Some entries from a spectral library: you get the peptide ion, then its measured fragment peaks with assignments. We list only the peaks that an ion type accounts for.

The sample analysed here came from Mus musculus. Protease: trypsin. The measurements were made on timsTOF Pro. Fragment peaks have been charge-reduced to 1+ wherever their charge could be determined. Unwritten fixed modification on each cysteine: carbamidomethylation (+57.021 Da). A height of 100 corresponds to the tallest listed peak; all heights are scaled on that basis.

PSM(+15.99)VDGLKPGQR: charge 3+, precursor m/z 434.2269
pic 229.127 / 4 (y4^2+)
pic 343.169 / 5 (y3-17)
pic 360.195 / 6 (y3)
pic 440.223 / 10 (y4-17)
pic 449.167 / 5 (SM(+15.99)VD internal)
pic 457.250 / 100 (y4)
pic 539.244 / 6 (b6-64)
pic 546.223 / 5 (b5)
pic 585.347 / 27 (y5)
pic 603.244 / 5 (b6)
pic 681.396 / 4 (y6-17)
pic 698.433 / 5 (y6)
pic 755.449 / 21 (y7)
pic 870.478 / 19 (y8)
pic 969.552 / 21 (y9)
pic 1052.585 / 11 (y10-64)
pic 1116.579 / 4 (y10)
pic 1139.620 / 21 (y11-64)
pic 1203.609 / 19 (y11)
Confidence: 99%

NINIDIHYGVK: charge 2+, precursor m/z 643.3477
pic 200.140 / 4 (a2)
pic 342.178 / 5 (b3)
pic 466.264 / 10 (y4)
pic 570.283 / 15 (b5)
pic 603.321 / 25 (y5)
pic 716.409 / 19 (y6)
pic 820.431 / 7 (b7)
pic 831.434 / 82 (y7)
pic 944.519 / 26 (y8)
pic 1041.531 / 6 (y9-17)
pic 1058.562 / 100 (y9)
pic 1154.617 / 5 (y10-17)
pic 1171.645 / 11 (y10)
pic 1285.691 / 55 (prec)
Confidence: 99%